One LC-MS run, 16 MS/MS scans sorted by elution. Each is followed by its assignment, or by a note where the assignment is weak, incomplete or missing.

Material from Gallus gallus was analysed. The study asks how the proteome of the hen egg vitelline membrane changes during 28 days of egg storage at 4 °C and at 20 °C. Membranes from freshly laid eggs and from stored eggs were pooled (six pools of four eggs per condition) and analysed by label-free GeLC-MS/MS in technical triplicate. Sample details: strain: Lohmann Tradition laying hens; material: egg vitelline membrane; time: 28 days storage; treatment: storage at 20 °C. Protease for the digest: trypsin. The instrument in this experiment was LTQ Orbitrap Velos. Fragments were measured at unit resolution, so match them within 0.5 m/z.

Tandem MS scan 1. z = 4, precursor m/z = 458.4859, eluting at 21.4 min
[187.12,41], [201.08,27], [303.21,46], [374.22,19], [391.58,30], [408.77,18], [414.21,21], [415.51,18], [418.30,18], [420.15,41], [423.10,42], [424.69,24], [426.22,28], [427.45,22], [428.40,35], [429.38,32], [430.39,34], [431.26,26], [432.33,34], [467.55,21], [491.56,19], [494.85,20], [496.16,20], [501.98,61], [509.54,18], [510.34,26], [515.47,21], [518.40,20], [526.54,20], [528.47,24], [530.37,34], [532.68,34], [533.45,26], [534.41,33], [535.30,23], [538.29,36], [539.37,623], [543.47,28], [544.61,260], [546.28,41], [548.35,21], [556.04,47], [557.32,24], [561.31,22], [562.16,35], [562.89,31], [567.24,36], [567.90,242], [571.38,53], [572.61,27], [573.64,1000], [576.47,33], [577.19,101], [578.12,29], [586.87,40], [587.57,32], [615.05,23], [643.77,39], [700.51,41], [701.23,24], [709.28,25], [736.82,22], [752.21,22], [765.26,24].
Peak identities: no assignments
Sequence: unidentified

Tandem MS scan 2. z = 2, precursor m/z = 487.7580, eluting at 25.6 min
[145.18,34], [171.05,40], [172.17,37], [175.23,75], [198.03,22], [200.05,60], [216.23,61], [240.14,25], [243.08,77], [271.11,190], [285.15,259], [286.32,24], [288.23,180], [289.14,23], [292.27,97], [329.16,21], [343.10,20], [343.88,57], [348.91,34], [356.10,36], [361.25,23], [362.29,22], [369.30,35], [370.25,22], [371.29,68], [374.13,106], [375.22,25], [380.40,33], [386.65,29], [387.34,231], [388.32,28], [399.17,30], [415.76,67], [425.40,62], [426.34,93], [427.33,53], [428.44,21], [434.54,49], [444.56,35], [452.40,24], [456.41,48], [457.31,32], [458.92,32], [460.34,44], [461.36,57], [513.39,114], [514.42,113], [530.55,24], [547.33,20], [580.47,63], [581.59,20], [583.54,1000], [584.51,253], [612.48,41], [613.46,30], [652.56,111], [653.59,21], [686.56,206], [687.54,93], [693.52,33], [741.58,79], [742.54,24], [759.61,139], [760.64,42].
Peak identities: 175.23 -> y1 +R; 288.23 -> y2 +L; 387.34 -> y3 +V; 759.61 -> y6 +C[Carbamidomethyl]P[Oxidation]V; 145.18 -> b2 +SG; 216.23 -> b3 +A; 388.32 -> y3 13C; 760.64 -> y6 13C
Sequence: SGAC[Carbamidomethyl]P[Oxidation]VVLR
P(correct): 0.70

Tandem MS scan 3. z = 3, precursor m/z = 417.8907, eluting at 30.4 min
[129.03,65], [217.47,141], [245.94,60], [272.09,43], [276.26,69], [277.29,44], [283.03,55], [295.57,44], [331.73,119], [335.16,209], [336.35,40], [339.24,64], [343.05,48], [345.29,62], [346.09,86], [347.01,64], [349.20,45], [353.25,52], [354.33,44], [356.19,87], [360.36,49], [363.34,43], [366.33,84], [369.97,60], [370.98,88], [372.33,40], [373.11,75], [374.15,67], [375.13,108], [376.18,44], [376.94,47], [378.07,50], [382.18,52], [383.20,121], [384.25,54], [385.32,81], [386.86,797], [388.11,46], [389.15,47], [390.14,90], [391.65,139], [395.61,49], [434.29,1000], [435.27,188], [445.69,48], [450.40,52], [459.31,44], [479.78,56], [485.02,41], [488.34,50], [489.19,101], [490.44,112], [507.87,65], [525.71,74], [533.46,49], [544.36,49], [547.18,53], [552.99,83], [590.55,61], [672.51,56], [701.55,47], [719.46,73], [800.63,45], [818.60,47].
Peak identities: 335.16 -> y3 +STK; 434.29 -> y4 +V; 533.46 -> y5 +V; 590.55 -> y6 +G; 353.25 -> y7^2 +D; 489.19 -> y10^2 +VN[Deamidated]G; 552.99 -> y11^2 +K; 276.26 -> b2 +FK; 375.13 -> b3 +V; 490.44 -> b4 +N[Deamidated]; 331.73 -> b6^2 +GD; 719.46 -> b7 +G; 818.60 -> b8 +V; 459.31 -> b9^2 +V; 435.27 -> y4 13C
Sequence: FKVN[Deamidated]GDGVVSTK
P(correct): 0.85

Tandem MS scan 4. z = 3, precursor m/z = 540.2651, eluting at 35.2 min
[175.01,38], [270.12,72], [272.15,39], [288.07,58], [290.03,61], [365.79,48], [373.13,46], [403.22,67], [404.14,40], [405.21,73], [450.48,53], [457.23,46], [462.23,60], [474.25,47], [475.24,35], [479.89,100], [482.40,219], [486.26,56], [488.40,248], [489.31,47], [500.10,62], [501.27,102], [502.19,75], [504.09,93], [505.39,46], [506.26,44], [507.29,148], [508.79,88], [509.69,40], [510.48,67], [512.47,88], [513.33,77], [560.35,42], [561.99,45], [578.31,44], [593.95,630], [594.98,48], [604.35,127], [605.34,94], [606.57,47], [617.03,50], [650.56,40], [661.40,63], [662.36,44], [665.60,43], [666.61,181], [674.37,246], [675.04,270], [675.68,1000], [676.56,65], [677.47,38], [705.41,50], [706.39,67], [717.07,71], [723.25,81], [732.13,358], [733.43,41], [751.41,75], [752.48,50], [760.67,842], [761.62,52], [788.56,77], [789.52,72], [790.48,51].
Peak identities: 175.01 -> y1 +R; 593.95 -> y10^2; 675.68 -> y11^2 +Y; 732.13 -> y12^2 +L; 488.40 -> y12^3; 760.67 -> y13^2 +G; 507.29 -> y13^3; 666.61 -> b12^2 or y11-H2O^2
Sequence: VGLYTQC[Carbamidomethyl]M[Oxidation]GPAHLR
P(correct): 0.40
Could also be: VGLYTQC[Carbamidomethyl]MGPAH[Oxidation]LR, probability 0.25; VGLYTQC[Carbamidomethyl]MGP[Oxidation]AHLR, probability 0.10
The doubt is over which residue is modified.

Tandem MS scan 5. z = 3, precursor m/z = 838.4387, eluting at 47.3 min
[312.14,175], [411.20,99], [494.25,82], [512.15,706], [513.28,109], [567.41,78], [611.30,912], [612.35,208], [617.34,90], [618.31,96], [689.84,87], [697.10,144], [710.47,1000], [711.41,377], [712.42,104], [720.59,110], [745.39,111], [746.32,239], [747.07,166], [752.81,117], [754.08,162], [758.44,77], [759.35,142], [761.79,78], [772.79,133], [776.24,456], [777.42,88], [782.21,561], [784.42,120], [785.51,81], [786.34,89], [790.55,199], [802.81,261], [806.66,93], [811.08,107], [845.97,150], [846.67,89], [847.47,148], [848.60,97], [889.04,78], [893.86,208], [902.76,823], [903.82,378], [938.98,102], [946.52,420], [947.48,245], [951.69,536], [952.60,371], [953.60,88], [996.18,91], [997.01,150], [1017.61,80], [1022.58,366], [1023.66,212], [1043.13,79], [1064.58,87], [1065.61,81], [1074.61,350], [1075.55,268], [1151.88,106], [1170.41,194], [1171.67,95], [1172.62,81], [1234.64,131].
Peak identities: no assignments
Sequence: unidentified

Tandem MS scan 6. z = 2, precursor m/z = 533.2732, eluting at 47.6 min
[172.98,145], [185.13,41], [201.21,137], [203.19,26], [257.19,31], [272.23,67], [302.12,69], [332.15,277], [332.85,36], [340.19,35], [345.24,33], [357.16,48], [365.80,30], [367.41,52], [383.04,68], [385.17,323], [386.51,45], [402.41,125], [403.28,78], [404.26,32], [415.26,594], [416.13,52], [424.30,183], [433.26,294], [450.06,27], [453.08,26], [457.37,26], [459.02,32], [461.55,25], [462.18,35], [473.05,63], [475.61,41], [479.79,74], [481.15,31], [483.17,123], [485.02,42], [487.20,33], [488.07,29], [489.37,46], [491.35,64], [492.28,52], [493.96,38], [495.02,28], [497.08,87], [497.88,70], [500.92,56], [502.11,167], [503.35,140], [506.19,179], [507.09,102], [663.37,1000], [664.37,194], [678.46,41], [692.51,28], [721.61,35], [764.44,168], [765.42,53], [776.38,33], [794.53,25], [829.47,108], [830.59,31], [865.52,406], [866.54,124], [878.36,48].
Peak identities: 272.23 -> y2 +PR; 663.37 -> y5 +PFM[Oxidation]; 332.15 -> y5^2; 764.44 -> y6 +T; 865.52 -> y7 +T; 433.26 -> y7^2; 201.21 -> b2 +SI; 403.28 -> b4 +TT; 794.53 -> b7 +PFM[Oxidation]; 424.30 -> y7-H2O^2; 385.17 -> b4-H2O; 776.38 -> b7-H2O; 664.37 -> y5 13C; 765.42 -> y6 13C; 866.54 -> y7 13C
Sequence: SITTPFM[Oxidation]PR
P(correct): 0.70
Could also be: SITTP[Oxidation]FMPR, probability 0.05
The doubt is over which residue is modified.

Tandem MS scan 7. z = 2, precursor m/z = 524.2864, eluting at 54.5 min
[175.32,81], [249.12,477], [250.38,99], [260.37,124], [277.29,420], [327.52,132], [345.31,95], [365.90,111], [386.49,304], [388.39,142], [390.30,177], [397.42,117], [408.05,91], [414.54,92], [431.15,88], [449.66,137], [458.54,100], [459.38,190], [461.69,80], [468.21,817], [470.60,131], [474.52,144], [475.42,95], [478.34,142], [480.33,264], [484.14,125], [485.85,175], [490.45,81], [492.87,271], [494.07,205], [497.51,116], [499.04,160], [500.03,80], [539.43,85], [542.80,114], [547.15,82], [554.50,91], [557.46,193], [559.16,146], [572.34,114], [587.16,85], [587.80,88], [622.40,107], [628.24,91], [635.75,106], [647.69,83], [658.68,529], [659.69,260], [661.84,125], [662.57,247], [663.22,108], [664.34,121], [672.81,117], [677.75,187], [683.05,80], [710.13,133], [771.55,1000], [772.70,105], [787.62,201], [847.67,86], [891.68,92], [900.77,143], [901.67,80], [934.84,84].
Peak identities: 260.37 -> y2 +LK; 397.42 -> y3 +H; 557.46 -> y4 +C[Carbamidomethyl]; 658.68 -> y5 +T; 771.55 -> y6 +I; 386.49 -> y6^2; 468.21 -> y7^2 +Y; 277.29 -> b2 +IY; 390.30 -> b3 +I; 249.12 -> a2; 659.69 -> y5 13C; 772.70 -> y6 13C
Sequence: IYITC[Carbamidomethyl]HLK
P(correct): 0.75
Could also be: LYITC[Carbamidomethyl]HLK, probability 0.25
These differ only by I and L, which have the same mass.

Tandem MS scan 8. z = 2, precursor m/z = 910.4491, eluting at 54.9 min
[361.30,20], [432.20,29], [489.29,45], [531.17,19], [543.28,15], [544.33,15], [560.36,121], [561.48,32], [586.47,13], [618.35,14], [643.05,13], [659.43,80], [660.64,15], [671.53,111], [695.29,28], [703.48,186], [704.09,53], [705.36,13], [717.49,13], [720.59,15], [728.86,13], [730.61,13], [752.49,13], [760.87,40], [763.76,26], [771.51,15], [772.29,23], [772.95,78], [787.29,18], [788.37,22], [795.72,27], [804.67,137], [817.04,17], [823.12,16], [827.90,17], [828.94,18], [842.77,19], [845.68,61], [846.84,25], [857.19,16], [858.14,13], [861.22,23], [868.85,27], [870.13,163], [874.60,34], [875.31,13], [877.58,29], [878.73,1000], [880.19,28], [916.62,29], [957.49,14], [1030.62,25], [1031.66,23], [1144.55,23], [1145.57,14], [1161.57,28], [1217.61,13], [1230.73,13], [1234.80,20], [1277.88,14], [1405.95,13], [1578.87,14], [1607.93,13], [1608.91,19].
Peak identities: no assignments
Sequence: no peptide assigned

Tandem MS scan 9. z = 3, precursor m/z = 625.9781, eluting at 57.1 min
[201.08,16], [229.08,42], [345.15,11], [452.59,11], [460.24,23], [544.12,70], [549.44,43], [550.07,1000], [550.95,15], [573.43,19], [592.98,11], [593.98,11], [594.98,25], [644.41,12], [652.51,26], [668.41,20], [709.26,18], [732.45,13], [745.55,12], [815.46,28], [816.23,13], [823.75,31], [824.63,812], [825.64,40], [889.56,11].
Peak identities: 460.24 -> y4; 594.98 -> y11^2; 668.41 -> y12^2 +F; 824.63 -> y15^2 +PSQ; 550.07 -> y15^3; 229.08 -> b2 +VE; 652.51 -> b12^2; 815.46 -> y15-H2O^2
Sequence: VEPSQFGRDDTALN[Deamidated]GIR
P(correct): 0.80

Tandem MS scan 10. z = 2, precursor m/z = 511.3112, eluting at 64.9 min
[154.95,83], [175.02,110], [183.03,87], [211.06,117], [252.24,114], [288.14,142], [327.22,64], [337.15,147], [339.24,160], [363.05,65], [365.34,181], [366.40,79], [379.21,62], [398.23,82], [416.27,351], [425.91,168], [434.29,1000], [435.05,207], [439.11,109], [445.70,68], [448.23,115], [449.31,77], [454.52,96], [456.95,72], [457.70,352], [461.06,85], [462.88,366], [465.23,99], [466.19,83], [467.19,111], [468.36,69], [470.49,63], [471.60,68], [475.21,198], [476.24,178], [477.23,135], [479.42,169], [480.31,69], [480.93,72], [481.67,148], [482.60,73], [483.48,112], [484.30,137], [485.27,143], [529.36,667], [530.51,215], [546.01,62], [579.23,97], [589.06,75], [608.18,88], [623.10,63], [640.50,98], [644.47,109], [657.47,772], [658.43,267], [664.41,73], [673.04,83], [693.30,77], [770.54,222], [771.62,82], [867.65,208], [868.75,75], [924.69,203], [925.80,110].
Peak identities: 175.02 -> y1 +R; 288.14 -> y2 +L; 416.27 -> y3 +Q; 529.36 -> y4 +L; 657.47 -> y5 +Q; 770.54 -> y6 +L; 867.65 -> y7 +P; 434.29 -> y7^2; 924.69 -> y8 +G; 462.88 -> y8^2; 154.95 -> b2 +PG; 252.24 -> b3 +P; 365.34 -> b4 +L; 398.23 -> y3-H2O; 640.50 -> y5-NH3; 475.21 -> b5-H2O; 530.51 -> y4 13C; 658.43 -> y5 13C; 771.62 -> y6 13C; 868.75 -> y7 13C; 925.80 -> y8 13C
Sequence: PGPLQLQLR
P(correct): 0.99
Peptide ends: one end was not made by the enzyme

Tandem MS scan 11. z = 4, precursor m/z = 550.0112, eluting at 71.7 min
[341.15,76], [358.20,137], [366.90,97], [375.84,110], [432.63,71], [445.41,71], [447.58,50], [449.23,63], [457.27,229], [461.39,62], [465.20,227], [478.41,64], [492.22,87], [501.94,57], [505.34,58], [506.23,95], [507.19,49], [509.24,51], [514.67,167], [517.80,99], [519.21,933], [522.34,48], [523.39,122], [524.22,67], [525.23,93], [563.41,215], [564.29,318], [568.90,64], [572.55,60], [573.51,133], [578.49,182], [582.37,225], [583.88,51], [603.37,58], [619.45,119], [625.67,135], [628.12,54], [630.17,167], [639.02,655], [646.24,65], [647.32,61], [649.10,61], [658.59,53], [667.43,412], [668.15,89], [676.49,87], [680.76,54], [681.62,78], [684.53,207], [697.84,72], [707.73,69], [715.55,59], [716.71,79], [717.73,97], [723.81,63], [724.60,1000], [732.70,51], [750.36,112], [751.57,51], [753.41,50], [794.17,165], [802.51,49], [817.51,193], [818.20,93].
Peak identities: no assignments
Sequence: no peptide assigned

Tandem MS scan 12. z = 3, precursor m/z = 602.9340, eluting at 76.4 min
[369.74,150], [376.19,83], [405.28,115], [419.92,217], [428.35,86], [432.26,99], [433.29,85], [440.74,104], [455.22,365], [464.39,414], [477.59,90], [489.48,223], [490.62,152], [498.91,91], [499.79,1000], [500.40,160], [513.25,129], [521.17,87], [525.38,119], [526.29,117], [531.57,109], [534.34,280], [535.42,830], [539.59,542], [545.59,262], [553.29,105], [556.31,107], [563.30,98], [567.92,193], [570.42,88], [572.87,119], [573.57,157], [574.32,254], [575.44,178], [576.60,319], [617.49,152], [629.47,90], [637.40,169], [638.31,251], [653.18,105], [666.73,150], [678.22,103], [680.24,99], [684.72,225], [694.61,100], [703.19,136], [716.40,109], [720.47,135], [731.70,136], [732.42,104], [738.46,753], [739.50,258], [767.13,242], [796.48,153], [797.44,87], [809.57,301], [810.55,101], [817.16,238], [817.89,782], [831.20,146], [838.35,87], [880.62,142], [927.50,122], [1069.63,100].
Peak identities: 534.34 -> y4; 738.46 -> y6 +FG; 809.57 -> y7 +A; 880.62 -> y8 +A; 817.89 -> y16^2; 927.50 -> b10; 464.39 -> b10^2; 499.79 -> b11^2 +A; 1069.63 -> b12 +A; 535.42 -> b12^2; 637.40 -> b14^2 +FG; 831.20 -> b17^2 +NSW; 455.22 -> b10-H2O^2; 694.61 -> b15^2 or y13-H2O^2; 739.50 -> y6 13C; 810.55 -> y7 13C
Sequence: TATGAVEDSAAAFGNSWK and an aluminium ion in place of three protons (+23.958 Da), position not fixed by the fragments
P(correct): 0.40

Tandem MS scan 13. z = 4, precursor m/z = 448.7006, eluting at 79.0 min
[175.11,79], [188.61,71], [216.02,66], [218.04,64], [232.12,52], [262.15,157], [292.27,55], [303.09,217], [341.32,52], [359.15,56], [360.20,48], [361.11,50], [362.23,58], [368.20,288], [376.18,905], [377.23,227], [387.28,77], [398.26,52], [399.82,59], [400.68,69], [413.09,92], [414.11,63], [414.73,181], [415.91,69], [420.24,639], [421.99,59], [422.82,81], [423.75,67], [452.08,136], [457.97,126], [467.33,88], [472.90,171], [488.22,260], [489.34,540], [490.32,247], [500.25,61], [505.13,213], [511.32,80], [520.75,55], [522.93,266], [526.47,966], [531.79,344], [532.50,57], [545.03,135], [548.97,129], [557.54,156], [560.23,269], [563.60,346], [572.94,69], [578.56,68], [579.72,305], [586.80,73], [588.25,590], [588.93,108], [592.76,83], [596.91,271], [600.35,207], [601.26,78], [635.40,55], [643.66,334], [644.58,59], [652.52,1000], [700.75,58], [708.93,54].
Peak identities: no assignments
Sequence: no reliable match

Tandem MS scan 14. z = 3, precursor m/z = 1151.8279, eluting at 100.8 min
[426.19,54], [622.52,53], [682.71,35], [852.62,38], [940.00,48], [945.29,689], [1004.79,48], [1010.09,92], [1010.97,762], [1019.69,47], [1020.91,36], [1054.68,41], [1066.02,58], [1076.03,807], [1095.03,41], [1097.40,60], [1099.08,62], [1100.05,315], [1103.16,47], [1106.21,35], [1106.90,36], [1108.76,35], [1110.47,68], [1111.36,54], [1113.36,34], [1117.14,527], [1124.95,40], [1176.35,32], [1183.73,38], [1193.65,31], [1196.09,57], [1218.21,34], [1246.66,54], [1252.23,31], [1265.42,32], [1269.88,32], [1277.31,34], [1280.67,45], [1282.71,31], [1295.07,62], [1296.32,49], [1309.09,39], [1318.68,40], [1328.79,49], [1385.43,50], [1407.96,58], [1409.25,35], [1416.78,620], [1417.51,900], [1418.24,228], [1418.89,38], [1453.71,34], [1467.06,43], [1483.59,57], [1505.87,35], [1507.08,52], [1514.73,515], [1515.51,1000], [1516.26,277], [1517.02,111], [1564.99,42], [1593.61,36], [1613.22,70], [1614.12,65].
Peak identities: 1193.65 -> y9; 1280.67 -> y10 +S; 1416.78 -> y23^2; 1514.73 -> y25^2 +PV; 1010.09 -> y25^3; 426.19 -> b5; 622.52 -> b7 +PV
Sequence: SAAPVPVPFC[Carbamidomethyl]EGTC[Carbamidomethyl]STYSVYSFENNEM[Oxidation]EHK
P(correct): 0.15
Could also be: SAAPVPVP[Oxidation]FC[Carbamidomethyl]EGTC[Carbamidomethyl]STYSVYSFENNEMEHK, probability 0.10; SAAPVPVPFC[Carbamidomethyl]EGTC[Carbamidomethyl]STYSVYSFENNEMEH[Oxidation]K, probability 0.10
The doubt is over which residue is modified.

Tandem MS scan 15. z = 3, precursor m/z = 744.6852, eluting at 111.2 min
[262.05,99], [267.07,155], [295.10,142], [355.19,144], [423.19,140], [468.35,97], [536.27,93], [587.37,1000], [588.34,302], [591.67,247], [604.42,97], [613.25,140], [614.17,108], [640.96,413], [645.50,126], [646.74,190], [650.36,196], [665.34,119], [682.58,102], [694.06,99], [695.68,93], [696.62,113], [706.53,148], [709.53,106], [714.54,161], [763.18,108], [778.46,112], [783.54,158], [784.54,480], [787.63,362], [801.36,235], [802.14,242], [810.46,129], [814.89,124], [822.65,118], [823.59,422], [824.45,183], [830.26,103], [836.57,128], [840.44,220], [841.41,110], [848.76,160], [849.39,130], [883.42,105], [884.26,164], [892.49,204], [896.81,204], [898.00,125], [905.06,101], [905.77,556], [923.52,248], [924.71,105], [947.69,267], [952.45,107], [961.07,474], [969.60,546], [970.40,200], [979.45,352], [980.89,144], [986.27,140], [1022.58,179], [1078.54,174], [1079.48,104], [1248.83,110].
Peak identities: 262.05 -> y2 +DK; 587.37 -> y5 +PLD; 783.54 -> y7 +PV; 840.44 -> y8 +G; 784.54 -> y14^2; 905.77 -> y16^2 +LE; 969.60 -> y17^2 +Q; 295.10 -> b2 +FF; 423.19 -> b3 +Q; 536.27 -> b4 +L; 665.34 -> b5 +E; 778.46 -> b6 +I; 892.49 -> b7 +N; 823.59 -> b14^2; 986.27 -> b17^2 +PLD; 588.34 -> y5 13C; 841.41 -> y8 13C
Sequence: FFQLEINDPYTGPVPLDDK with an aluminium ion in place of three protons (+23.958 Da) (unlocalised)
P(correct): 0.90

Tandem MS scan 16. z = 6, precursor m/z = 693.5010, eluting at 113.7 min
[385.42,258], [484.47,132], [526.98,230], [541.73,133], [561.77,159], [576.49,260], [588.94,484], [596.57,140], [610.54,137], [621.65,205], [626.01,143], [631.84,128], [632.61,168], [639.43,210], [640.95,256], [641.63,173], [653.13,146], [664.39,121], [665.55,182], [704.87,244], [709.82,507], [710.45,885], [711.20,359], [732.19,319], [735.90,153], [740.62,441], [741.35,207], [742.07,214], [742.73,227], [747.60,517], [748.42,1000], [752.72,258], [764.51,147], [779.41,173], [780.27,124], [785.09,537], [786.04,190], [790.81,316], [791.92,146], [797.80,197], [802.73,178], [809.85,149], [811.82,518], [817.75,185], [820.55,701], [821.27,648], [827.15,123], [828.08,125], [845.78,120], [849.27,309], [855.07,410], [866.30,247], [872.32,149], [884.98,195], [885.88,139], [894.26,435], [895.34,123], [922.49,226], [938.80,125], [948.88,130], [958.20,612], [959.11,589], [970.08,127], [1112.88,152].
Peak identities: 385.42 -> y3 +PLR; 484.47 -> y4 +V; 526.98 -> y9^2; 576.49 -> y10^2 +V; 710.45 -> y19^3; 790.81 -> y21^3 +QL; 741.35 -> b12^2; 820.55 -> b14^2 +TG; 894.26 -> b15^2 +F; 958.20 -> b16^2 +Q; 748.42 -> b6 or y20^3
Sequence: LMSDDWSTERP[Oxidation]FTGFQLGDILNIQAEVSTENHVPLR and an aluminium ion in place of three protons (+23.958 Da), position not fixed by the fragments
P(correct): 0.15
Could also be: LM[Oxidation]SDDWSTERPFTGFQLGDILNIQAEVSTENHVPLR, carrying an aluminium ion in place of three protons (+23.958 Da) at an undetermined site, probability 0.15; LMSDDW[Oxidation]STERPFTGFQLGDILNIQAEVSTENHVPLR plus an aluminium ion in place of three protons (+23.958 Da), site not determined, probability 0.10
The doubt is over which residue is modified.